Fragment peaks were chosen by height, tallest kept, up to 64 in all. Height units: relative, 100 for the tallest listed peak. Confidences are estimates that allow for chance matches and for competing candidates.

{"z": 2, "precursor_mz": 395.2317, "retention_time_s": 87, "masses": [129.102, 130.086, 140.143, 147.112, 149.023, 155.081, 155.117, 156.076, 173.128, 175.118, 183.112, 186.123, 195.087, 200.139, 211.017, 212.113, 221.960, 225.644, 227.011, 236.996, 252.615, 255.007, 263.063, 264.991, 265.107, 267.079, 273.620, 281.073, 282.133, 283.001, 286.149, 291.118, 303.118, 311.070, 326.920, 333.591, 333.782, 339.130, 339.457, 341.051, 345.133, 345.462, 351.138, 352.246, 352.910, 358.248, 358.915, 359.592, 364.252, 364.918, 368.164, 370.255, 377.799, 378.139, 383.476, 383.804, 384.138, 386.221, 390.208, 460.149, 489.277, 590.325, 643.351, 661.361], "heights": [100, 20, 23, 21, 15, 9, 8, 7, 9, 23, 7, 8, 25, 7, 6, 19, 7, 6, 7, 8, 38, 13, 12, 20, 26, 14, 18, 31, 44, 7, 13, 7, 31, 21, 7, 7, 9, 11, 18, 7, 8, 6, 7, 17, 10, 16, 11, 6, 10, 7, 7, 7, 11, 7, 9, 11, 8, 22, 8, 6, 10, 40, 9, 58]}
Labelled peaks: 175.118 is y1, 390.208 is y3, 489.277 is y4, 590.325 is y5, 661.361 is y6, 200.139 is b2, 643.351 is y6-H2O, 183.112 is b2-NH3
Leading candidate: KATVQSR
Certainty: very high, 98%
Modifications: none
Monoisotopic mass: 788.4505 Da
Precursor mass error: -2.0 ppm
Backbone bonds with an ion: 5 of 6
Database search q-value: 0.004
Specificity: one end was not made by the enzyme
Stretches of unproven order: Q5-S6

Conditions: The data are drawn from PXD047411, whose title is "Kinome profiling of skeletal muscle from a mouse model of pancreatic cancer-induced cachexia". Sampled organism(s): Mus musculus. Sample conditions: strain: C57BL/6J; material: quadriceps muscle; extract: multiplexed kinase inhibitor bead enrichment. The enzyme used for digestion was trypsin. Instrument: Q Exactive HF (fragmentation by HCD).